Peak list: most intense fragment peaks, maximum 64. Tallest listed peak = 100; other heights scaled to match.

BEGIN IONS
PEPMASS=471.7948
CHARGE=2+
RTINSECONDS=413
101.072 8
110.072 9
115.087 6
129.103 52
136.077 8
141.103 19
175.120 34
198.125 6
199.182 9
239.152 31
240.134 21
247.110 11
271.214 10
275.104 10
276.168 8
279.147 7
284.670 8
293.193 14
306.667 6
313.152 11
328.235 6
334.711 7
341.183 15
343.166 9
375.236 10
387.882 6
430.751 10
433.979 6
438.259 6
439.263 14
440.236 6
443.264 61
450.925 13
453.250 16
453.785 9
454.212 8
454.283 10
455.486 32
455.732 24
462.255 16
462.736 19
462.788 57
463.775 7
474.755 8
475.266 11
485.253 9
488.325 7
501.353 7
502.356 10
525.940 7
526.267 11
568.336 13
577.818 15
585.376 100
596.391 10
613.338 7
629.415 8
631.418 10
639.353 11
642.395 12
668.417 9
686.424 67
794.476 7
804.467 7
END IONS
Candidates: {"QKTPLVTR": "99%"}
Modifications: none; Monoisotopic mass: 941.5658 Da; Matched intensity: 39%; Bonds covered: 6 of 7; Protein match: 4Fe-4S ferredoxin iron-sulfur binding domain protein (DEACI_2638, A0A8S0XXX1); Measured neutral mass: 941.575 Da
Explained peaks: 585.38 = y5, 686.42 = y6, 462.79 = precursor-H2O²⁺, 175.12 = y1, 239.15 = b2-H2O, 240.13 = b2-NH3, 341.18 = b3-NH3, 293.19 = y5²⁺, 375.24 = y3, 668.42 = y6-H2O, 276.17 = y2, 101.07 = a1, 488.33 = y4, 334.71 = y6-H2O²⁺

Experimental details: Organism(s): Acididesulfobacillus acetoxydans. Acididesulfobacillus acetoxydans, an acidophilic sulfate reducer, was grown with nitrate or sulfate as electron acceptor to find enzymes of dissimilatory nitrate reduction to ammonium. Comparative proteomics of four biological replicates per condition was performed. The proteins underwent trypsin digestion. Spectra were acquired by HCD fragmentation; the instrument was Orbitrap Exploris 480.